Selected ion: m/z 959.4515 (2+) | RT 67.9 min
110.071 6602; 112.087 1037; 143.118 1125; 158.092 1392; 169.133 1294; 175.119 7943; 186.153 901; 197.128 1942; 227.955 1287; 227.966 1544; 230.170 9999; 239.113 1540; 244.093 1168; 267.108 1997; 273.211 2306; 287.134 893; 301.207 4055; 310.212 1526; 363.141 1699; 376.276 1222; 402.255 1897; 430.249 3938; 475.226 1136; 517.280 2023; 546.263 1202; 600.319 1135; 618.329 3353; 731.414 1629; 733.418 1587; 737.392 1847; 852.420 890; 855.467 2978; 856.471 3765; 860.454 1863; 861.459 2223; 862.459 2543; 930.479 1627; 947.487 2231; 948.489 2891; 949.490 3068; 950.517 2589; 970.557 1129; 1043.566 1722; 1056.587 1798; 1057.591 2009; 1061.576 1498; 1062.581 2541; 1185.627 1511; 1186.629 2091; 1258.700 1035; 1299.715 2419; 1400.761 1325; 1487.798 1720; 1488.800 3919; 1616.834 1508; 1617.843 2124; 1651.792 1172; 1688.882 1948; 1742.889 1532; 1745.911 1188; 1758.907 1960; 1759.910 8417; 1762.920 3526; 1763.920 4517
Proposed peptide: HENLEQSVEDYANTIR (70%)
Neutral mass: 1916.888 Da
Interpreted peaks:
y1: 175.119
y6: 737.392
y7: 852.420
y14: 1651.792
b2: 267.108
y1-NH3: 158.092
b3-H2O: 363.141
a2: 239.113
Imm-H: 110.071
Imm-R-NH3: 112.087

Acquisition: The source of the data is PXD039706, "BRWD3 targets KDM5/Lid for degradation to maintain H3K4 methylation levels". The biological material was derived from Drosophila melanogaster. Sample details: material: embryos; time: 18-24 h after egg laying; extract: anti-HA immunoprecipitation; mixed conditions: BRWD3-HA IP and Oregon-R control IP, 3 replicates each. The proteins underwent trypsin digestion. Measured on Orbitrap Fusion (HCD).